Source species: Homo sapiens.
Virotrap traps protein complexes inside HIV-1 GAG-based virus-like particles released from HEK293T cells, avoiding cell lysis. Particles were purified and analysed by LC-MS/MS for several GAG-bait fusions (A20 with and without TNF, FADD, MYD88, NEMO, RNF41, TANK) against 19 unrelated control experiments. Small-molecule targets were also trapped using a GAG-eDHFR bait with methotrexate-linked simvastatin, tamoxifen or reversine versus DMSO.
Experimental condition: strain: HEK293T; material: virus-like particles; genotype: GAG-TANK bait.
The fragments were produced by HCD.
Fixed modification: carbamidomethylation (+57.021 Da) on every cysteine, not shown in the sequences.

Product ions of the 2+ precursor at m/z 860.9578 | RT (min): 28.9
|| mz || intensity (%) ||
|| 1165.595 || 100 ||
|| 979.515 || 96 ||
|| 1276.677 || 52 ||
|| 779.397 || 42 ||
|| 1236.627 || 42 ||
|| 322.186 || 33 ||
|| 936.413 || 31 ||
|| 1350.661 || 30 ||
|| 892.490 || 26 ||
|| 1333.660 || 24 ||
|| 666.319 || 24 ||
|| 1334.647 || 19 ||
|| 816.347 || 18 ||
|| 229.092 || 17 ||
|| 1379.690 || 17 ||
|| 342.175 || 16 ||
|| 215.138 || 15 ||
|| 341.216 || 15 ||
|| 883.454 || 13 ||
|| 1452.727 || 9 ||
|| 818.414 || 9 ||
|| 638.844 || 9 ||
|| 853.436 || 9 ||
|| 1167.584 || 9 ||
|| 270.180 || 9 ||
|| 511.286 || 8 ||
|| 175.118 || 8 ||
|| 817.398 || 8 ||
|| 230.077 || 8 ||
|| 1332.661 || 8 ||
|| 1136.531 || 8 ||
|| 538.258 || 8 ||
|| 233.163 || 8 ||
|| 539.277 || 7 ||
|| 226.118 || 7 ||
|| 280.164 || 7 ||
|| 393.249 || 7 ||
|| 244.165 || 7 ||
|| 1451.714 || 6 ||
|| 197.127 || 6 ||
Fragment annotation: 175.118 is y1 +R; 322.186 is y2 +F; 538.258 is y4 +TD; 666.319 is y5 +Q; 779.397 is y6 +I; 892.490 is y7 +I; 979.515 is y8 +S; 1165.595 is y9 +W; 1236.627 is y10 +A; 1350.661 is y11 +N; 1451.714 is y12 +T; 270.180 is b3 +VGL; 1332.661 is y11-H2O; 1333.660 is y11-NH3; 539.277 is b6-NH3; 197.127 is int LT-H2O; 215.138 is int LT; 1452.727 is y12 isotope
First choice: VGLTNAWSIIQTDFR
Posterior probability: 99%
Modified residues: none; Elemental formula: C78H121N21O23; Precursor mass error: +3.8 ppm; Backbone bonds with an ion: 11 of 14; Protein: Tetraspanin-4 (TSPAN4, O14817); Protein positions: 132-146; Organism: Homo sapiens; Order taken from the database: V1-L3, T12-D13